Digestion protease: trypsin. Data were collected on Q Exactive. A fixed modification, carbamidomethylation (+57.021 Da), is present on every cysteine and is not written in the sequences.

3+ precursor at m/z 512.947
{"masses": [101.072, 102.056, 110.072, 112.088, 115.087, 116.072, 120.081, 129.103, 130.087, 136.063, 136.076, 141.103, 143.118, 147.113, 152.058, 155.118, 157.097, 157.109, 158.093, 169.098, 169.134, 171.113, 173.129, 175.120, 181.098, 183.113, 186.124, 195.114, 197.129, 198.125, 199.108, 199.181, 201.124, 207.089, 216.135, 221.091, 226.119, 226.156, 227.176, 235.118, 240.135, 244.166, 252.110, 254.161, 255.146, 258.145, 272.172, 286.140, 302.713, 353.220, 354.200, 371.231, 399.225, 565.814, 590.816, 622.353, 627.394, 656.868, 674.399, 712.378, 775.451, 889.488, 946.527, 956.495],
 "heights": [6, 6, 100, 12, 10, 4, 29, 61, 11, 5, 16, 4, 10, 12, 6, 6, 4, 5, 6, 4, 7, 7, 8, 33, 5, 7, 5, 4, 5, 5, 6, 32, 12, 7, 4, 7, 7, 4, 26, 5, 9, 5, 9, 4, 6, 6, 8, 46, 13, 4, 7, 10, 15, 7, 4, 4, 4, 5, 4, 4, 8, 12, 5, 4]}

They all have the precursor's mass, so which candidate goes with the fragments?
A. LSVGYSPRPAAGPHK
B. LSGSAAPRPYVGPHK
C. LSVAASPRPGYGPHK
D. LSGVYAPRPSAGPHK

Candidate D.

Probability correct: 98%
Fragment matches:
110.072,imm(H)
129.103,y1-H2O
136.076,imm(Y)
147.113,y1
201.124,b2
112.088,imm(R-NH3)
130.087,y1-NH3
240.135,b3-H2O
173.129,a2
183.113,b2-H2O
226.119,int(AGP)
258.145,b3
255.146,y5++
946.527,y9
590.816,y11++
712.378,y14++